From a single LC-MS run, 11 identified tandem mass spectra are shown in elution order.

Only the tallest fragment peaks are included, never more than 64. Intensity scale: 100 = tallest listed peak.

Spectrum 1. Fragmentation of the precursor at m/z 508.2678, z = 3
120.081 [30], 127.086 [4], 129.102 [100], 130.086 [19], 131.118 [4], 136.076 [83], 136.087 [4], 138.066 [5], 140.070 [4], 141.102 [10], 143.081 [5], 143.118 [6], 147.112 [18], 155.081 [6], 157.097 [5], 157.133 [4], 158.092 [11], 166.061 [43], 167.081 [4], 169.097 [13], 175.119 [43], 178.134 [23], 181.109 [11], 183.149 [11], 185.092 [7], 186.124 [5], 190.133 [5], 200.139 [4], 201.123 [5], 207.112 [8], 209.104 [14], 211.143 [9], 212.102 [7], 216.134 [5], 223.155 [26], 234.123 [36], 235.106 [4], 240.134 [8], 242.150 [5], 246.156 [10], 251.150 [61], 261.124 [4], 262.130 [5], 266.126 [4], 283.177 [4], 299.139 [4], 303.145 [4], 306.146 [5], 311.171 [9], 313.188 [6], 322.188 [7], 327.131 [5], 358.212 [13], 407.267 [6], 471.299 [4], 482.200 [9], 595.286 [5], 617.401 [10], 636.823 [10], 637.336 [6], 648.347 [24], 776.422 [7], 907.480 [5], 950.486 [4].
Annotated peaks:
ion	m/z
y1	175.119
y6	648.347
y11^2	636.823
b2	251.150
b3	322.188
y1-NH3	158.092
y8-NH3	950.486
a2	223.155
internal PGG	212.102
internal AAY	306.146
internal PGGV	311.171
imm. Y	136.076
Sequence: LHAAYYRPGGVYR - probable, 90%

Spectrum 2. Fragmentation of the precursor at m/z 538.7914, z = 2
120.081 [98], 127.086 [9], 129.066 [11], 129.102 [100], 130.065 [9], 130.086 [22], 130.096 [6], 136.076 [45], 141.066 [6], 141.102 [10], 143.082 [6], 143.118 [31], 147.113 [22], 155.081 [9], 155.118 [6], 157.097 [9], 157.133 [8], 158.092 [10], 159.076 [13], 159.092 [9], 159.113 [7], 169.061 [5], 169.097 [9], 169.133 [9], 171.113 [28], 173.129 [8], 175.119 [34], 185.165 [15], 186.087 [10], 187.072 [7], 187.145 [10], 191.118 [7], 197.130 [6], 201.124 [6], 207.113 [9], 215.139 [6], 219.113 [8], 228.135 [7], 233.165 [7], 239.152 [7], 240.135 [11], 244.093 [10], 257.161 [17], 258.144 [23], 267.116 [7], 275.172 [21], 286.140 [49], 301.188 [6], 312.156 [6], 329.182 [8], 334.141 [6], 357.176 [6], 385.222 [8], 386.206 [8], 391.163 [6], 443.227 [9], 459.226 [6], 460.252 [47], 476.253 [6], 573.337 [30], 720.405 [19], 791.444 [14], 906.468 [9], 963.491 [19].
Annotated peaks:
ion	m/z
y1	147.113
y2	275.172
y4	460.252
y5	573.337
y6	720.405
y7	791.444
y8	906.468
y9	963.491
b2	171.113
b3	286.140
b4	357.176
y1-H2O	129.102
y1-NH3	130.086
y2-H2O	257.161
y3-H2O	385.222
y3-NH3	386.206
y4-NH3	443.227
a2	143.118
a3	258.144
a4	329.182
internal GQ-CO	158.092
internal DA-CO	159.076
internal GQ	186.087
internal DA	187.072
internal AF-CO	191.118
internal AF	219.113
internal GDA	244.093
internal DAF	334.141
internal GDAF	391.163
imm. F	120.081
Sequence: LGDAFLGQQK - secure, 99%

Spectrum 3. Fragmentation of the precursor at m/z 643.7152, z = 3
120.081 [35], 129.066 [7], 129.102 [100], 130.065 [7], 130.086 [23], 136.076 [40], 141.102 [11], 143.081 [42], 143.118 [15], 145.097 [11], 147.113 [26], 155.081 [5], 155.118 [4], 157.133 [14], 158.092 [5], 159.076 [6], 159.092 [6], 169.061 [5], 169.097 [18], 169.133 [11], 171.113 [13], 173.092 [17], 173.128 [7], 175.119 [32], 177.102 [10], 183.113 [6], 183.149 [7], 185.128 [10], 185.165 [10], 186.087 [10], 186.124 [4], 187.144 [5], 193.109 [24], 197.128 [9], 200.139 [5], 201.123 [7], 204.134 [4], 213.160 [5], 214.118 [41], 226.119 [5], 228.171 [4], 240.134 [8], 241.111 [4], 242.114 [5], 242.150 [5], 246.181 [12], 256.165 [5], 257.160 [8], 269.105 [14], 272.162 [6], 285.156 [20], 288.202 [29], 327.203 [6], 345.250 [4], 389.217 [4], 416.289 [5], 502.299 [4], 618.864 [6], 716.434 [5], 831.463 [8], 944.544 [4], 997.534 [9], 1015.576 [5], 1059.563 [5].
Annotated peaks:
ion	m/z
y1	147.113
y2	246.181
y3	345.250
y3^2	173.128
y4	416.289
b2	143.081
b3	214.118
b4	285.156
y1-H2O	129.102
y1-NH3	130.086
y2-H2O	228.171
a3	186.124
a4	257.160
internal AAI	256.165
internal AAAI	327.203
imm. F	120.081
Sequence: AAAAIAEGRFKSQIVAVVK - probable, 90%

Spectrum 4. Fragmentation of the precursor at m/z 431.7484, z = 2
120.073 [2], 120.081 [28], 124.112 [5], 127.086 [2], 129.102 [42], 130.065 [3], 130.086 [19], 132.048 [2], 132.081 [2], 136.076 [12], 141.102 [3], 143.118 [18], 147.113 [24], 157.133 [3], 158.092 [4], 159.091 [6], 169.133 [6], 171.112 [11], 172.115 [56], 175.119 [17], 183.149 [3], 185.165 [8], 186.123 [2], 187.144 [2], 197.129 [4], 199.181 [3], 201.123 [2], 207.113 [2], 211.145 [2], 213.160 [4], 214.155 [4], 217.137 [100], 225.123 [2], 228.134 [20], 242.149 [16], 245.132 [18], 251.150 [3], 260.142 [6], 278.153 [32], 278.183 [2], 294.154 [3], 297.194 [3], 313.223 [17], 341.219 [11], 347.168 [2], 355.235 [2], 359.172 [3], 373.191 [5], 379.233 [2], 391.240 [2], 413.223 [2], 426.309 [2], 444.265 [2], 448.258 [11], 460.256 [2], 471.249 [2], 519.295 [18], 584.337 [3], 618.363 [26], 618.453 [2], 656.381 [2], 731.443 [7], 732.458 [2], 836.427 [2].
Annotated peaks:
ion	m/z
y1	147.113
y2	278.153
y3	391.240
y4	448.258
y5	519.295
y6	618.363
y7	731.443
b2	245.132
y1-H2O	129.102
y1-NH3	130.086
y2-H2O	260.142
a2	217.137
internal VA-CO	143.118
internal VA	171.112
internal LV-CO	185.165
internal LV	213.160
internal VAG	228.134
internal AGI	242.149
internal LVAG	341.219
internal AGIM	373.191
Sequence: MLVAGIMK - secure, 99%

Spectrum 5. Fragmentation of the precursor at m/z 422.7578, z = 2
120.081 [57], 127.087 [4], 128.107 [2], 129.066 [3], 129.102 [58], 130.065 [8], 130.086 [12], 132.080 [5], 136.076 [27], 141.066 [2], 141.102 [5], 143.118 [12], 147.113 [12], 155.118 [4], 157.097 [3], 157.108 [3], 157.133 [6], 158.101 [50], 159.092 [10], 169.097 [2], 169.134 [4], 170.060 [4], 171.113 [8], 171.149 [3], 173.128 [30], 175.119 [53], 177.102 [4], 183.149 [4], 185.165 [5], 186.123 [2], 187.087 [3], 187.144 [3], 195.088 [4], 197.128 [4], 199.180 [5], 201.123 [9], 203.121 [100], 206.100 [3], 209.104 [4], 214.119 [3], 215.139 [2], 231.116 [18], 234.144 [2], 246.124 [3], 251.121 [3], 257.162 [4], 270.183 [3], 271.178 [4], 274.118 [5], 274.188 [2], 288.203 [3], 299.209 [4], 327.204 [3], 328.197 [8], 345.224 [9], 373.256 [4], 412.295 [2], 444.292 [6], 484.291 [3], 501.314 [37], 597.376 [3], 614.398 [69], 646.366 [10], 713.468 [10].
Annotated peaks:
ion	m/z
y1	175.119
y2	288.203
y3	345.224
y4	444.292
y5	501.314
y6	614.398
y7	713.468
b2	231.116
y1-H2O	157.108
y2-NH3	271.178
y3-NH3	328.197
y5-NH3	484.291
y6-NH3	597.376
a2	203.121
internal GV-CO	129.102
internal LG-CO	143.118
internal GV	157.097
internal LG	171.113
internal GVG	214.119
internal VLG	270.183
internal LGVG	327.204
Sequence: MVLGVGLR - secure, 99%

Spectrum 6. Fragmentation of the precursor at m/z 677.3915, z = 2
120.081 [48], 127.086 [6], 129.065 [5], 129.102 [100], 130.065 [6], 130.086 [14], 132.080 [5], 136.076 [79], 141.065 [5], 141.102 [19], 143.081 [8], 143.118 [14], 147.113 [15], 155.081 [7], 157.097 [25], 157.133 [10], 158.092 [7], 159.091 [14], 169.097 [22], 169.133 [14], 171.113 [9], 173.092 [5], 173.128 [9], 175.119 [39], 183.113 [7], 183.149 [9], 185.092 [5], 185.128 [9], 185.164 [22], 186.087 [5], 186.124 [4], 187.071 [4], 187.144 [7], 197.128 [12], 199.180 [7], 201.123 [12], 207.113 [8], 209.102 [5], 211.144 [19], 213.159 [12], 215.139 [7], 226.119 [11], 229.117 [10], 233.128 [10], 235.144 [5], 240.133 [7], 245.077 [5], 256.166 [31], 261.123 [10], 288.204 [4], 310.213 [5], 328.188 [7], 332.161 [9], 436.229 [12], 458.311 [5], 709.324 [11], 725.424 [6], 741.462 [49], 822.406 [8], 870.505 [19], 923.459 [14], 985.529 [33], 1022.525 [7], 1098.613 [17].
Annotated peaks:
ion	m/z
y1	175.119
y2	288.204
y4	458.311
y7	741.462
y8	870.505
y9	985.529
y10	1098.613
b2	157.097
b3	256.166
y1-NH3	158.092
a2	129.102
internal VLD	328.188
Sequence: GVVLDEPSVVAIR - secure, 99%

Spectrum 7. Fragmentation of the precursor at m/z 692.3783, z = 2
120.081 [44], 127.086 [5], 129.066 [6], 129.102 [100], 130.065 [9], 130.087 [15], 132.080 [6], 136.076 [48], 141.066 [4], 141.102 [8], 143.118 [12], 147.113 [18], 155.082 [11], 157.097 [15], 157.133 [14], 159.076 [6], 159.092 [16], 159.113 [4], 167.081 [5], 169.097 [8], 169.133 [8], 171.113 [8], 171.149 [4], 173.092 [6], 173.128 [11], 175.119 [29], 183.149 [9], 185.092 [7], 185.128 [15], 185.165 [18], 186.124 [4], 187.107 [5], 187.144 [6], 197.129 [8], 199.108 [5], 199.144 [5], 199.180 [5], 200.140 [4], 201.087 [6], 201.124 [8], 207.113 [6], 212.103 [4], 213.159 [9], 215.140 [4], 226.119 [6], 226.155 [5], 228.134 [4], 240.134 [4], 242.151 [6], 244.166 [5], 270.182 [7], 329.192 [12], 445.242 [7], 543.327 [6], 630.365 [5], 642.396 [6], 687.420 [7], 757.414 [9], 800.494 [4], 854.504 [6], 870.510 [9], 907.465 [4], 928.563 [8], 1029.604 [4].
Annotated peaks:
ion	m/z
y1	175.119
y3	329.192
y5	543.327
y6	642.396
y7	757.414
y8	870.510
b2	185.128
a2	157.133
Sequence: LAEEALDVTLPGR - probable, 90%

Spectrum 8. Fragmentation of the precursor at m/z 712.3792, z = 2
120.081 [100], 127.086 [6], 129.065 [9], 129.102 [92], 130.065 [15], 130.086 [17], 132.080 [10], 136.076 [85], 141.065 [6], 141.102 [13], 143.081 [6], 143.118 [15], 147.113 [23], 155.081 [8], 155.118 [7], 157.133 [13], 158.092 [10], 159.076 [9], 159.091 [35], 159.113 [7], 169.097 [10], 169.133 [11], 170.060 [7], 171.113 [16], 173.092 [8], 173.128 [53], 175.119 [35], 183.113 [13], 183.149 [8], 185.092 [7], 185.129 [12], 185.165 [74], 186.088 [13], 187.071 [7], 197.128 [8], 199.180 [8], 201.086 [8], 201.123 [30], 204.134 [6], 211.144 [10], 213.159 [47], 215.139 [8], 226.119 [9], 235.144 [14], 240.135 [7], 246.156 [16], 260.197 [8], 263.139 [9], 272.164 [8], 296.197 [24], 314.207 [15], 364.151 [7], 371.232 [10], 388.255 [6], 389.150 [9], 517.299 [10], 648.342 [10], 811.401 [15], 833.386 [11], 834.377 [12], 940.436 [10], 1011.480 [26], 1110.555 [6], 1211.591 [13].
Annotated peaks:
ion	m/z
y1	147.113
y2	260.197
y3	388.255
y4	517.299
y5	648.342
y6	811.401
y7	940.436
y8	1011.480
y9	1110.555
y10	1211.591
b2	213.159
b3	314.207
y1-H2O	129.102
y1-NH3	130.086
y3-NH3	371.232
b3-H2O	296.197
a2	185.165
internal AEY	364.151
internal MEQ	389.150
imm. Y	136.076
Sequence: IVTVAEYMEQIK - secure, 99%

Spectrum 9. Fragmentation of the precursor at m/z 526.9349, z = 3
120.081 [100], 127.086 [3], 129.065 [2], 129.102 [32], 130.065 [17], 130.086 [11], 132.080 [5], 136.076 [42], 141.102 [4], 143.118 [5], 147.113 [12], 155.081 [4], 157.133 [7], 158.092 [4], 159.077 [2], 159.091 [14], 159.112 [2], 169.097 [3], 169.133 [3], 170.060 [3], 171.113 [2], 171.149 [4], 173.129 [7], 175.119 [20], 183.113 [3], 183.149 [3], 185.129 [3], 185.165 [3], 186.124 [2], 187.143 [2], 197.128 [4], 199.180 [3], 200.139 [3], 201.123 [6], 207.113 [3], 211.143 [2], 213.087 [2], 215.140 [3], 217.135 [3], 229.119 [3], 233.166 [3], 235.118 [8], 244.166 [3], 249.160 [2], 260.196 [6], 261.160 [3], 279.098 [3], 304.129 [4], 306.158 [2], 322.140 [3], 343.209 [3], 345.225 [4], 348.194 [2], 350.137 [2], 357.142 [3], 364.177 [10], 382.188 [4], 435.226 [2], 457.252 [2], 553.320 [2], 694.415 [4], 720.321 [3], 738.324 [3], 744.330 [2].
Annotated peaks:
ion	m/z
y1	147.113
y2	260.196
y3^2	187.143
y6	694.415
b2	235.118
b3	382.188
b7	738.324
y1-H2O	129.102
y1-NH3	130.086
b3-H2O	364.177
b7-H2O	720.321
internal FSS-H2O	304.129
internal FSS	322.140
internal SFL	348.194
internal SDF	350.137
internal PGSD	357.142
internal SSFL	435.226
imm. F	120.081
Sequence: HPFPGSDFSSFLLK - secure, 99%

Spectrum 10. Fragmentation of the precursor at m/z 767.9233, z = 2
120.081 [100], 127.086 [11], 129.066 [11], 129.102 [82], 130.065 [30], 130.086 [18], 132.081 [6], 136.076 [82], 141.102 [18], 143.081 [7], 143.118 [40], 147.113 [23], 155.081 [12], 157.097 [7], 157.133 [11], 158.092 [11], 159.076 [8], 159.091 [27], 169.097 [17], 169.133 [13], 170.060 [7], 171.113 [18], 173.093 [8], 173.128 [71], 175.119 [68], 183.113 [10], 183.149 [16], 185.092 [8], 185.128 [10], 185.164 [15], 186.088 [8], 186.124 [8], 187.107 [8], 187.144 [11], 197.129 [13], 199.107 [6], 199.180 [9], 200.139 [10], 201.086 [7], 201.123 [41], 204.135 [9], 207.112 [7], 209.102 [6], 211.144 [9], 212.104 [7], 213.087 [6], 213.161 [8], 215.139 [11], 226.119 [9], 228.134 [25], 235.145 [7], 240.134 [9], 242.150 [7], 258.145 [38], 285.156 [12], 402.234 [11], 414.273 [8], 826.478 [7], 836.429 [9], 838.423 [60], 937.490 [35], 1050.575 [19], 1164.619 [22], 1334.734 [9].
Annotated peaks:
ion	m/z
y1	175.119
y7	838.423
y8	937.490
y9	1050.575
y10	1164.619
y12	1334.734
b2	201.123
b3	258.145
y1-NH3	158.092
b2-H2O	183.113
b3-H2O	240.134
a2	173.128
internal GIN	285.156
imm. F	120.081
Sequence: TVGINLVGTFNMIR - secure, 99%

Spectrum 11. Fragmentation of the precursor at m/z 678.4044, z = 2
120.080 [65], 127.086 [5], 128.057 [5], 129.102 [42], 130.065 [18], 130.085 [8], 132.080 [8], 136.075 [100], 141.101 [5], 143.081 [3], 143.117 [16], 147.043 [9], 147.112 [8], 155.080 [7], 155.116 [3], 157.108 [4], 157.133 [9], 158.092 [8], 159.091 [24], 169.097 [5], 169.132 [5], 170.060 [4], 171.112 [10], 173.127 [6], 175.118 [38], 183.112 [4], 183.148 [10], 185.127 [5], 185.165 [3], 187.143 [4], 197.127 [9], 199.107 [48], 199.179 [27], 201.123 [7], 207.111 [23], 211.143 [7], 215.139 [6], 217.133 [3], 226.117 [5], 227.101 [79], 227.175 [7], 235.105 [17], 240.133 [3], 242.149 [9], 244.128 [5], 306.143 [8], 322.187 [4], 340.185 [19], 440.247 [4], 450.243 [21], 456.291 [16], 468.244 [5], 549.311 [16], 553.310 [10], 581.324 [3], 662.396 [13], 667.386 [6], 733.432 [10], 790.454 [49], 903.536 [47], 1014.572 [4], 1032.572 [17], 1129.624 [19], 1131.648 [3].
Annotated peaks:
ion	m/z
y1	175.118
y2	322.187
y4	450.243
y5	549.311
y6	662.396
y7	733.432
y8	790.454
y9	903.536
y10	1032.572
y11	1129.624
b2	227.175
y1-H2O	157.108
y1-NH3	158.092
y10-H2O	1014.572
a2	199.179
internal LGA	242.149
internal LPE	340.185
internal PELGA	468.244
internal PELGAL	581.324
imm. F	120.080
Sequence: LLPELGALVGAFR - secure, 99%

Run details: The sample was digested using trypsin. Note that the data were acquired on Q Exactive with HCD fragmentation.